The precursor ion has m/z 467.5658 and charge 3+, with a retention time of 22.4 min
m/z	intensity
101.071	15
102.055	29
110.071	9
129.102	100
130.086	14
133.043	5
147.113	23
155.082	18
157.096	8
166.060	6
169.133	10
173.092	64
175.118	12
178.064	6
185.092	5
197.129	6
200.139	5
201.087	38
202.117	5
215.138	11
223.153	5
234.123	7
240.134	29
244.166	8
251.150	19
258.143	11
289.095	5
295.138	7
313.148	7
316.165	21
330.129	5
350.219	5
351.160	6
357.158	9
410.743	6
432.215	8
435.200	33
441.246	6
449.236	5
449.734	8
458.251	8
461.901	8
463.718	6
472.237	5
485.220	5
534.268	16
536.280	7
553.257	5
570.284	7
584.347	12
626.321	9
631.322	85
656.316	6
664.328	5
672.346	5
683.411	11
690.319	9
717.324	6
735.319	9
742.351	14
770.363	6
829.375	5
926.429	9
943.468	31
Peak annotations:
| m/z | ion |
|---|---|
| 147.113 | y1 +K |
| 435.200 | y3 +C(cam)Q |
| 534.268 | y4 +V |
| 631.322 | y5 +P |
| 316.165 | y5 2+ |
| 943.468 | y8 +PSQ |
| 472.237 | y8 2+ |
| 536.280 | y9 2+ +K |
| 201.087 | b2 +AE |
| 330.129 | b3 +E |
| 770.363 | b7 |
| 129.102 | y1-H2O |
| 130.086 | y1-NH3 |
| 258.143 | y2-NH3 |
| 742.351 | y6-NH3 |
| 829.375 | y7-NH3 |
| 926.429 | y8-NH3 |
| 463.718 | y8-NH3 2+ |
| 656.316 | y11-H2O 2+ |
| 313.148 | b6-NH3 2+ |
| 173.092 | a2 |
| 157.096 | int. PS-CO |
| 169.133 | int. PV-CO |
| 185.092 | int. PS |
| 197.129 | int. PV |
| 289.095 | int. C(cam)Q |
| 357.158 | int. PVC(cam) |
| 441.246 | int. KPSQ |
| 485.220 | int. QPVC(cam) |
| 101.071 | imm Q |
| 102.055 | imm E |
| 133.043 | imm C(cam) |
Leading candidate: AEEKPSQPVC(cam)QK
Assignment confidence: 99%
Modified residues: carbamidomethylation on C10
Mass error: -0.7 ppm
Bonds covered: 7 of 11
Organism: Mus musculus
Observed mass: 1399.676 Da

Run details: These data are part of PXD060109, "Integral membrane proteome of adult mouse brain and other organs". This one is from Mus musculus. The sample: genotype: wild type; material: kidney; extract: integral membrane fraction (carbonate-extracted); time: adult. The digestion used trypsin.